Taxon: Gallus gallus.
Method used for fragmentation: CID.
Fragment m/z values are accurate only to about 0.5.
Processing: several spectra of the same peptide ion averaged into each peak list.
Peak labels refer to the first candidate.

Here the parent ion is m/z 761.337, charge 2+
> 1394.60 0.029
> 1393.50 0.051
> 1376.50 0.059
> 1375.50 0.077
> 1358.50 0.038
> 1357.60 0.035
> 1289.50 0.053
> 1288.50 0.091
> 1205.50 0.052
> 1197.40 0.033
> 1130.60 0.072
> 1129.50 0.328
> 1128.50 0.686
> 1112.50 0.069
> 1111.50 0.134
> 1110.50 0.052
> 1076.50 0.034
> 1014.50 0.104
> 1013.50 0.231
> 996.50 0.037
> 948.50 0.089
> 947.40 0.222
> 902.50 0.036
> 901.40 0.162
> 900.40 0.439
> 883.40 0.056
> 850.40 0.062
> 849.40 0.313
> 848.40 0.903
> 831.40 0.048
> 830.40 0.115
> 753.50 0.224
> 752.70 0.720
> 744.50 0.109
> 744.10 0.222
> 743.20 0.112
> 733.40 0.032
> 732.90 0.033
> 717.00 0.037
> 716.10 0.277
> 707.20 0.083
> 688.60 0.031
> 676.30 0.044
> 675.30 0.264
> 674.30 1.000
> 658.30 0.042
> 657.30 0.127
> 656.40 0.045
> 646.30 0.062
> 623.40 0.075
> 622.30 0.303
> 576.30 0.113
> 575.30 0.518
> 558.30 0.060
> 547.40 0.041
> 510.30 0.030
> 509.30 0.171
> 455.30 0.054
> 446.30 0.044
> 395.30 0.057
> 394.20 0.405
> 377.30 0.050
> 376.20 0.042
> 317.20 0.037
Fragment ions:
394.20  y3
509.30  y4
622.30  y5
848.40  y7
947.40  y8
1076.50  y9
1205.50  y10
317.20  b2
446.30  b3
575.30  b4
674.30  b5
900.40  b7
1013.50  b8
1128.50  b9
1288.50  b10
1375.50  b11
733.40  y6-H2O
830.40  y7-H2O
558.30  b4-NH3
656.40  b5-H2O
657.30  b5-NH3
883.40  b7-NH3
996.50  b8-NH3
1110.50  b9-H2O
1111.50  b9-NH3
1357.60  b11-H2O
1358.50  b11-NH3
646.30  a5
752.70  precursor-H2O++
395.30  y3 isotope
510.30  y4 isotope
576.30  b4 isotope
623.40  y5 isotope
658.30  b5-NH3 isotope
675.30  b5 isotope
849.40  y7 isotope
901.40  b7 isotope
948.50  y8 isotope
1014.50  b8 isotope
1112.50  b9-NH3 isotope
1129.50  b9 isotope
1289.50  b10 isotope
1376.50  b11 isotope
Likeliest peptide: C[+57.0215]REEVPELDC[+57.0215]SK
Certainty: 0.99
Other candidates: nothing close
Mods: carbamidomethylation on C1 and carbamidomethylation on C10; Chemical formula: C60H100N18O24S2; Bond coverage: 9 of 11; Protein's organism: Gallus gallus; Residues the ladder does not order: C1-R2, P6-E7